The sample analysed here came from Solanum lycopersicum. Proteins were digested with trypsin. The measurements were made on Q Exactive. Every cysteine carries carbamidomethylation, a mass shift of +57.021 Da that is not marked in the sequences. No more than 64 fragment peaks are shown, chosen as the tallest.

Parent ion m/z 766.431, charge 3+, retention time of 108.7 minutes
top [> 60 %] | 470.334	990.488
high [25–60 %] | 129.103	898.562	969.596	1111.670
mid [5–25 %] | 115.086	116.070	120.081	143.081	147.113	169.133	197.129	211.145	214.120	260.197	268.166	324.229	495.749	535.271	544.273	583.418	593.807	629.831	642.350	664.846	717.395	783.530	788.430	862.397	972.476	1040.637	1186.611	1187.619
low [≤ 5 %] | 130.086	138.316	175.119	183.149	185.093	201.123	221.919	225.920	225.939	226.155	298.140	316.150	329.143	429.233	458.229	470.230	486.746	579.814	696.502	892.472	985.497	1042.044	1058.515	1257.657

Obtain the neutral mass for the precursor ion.
M = (m/z − 1.00728) × 3 = 2296.271 Da.

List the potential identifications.
1. KPGLSSFASDPVAAADSLLPLLK	0.99

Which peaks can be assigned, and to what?
115.09 (AA-CO internal), 120.08 (imm. F), 129.10 (y1-H2O), 130.09 (y1-NH3), 143.08 (AA internal), 147.11 (y1), 169.13 (PV-CO internal), 183.15 (LP-CO internal), 197.13 (PV internal), 201.12 (LS internal), 211.15 (LP internal), 214.12 (AAA internal), 226.16 (b2), 260.20 (y2), 268.17 (PGL internal), 298.14 (DSL-H2O internal), 316.15 (DSL internal), 324.23 (LLP internal), 329.14 (AAAD internal), 429.23 (b9-H2O++), 470.33 (y4), 486.75 (b10-H2O++), 495.75 (b10++), 535.27 (b11-H2O++), 544.27 (b11++), 583.42 (y5), 593.81 (b12++), 664.85 (b14++), 696.50 (y6), 717.40 (b7), 783.53 (y7), 788.43 (b8), 898.56 (y8), 969.60 (y9), 972.48 (b10-H2O), 990.49 (b10), 1040.64 (y10), 1111.67 (y11), 1186.61 (b12), 1187.62 (b12 isotope), 1257.66 (b13)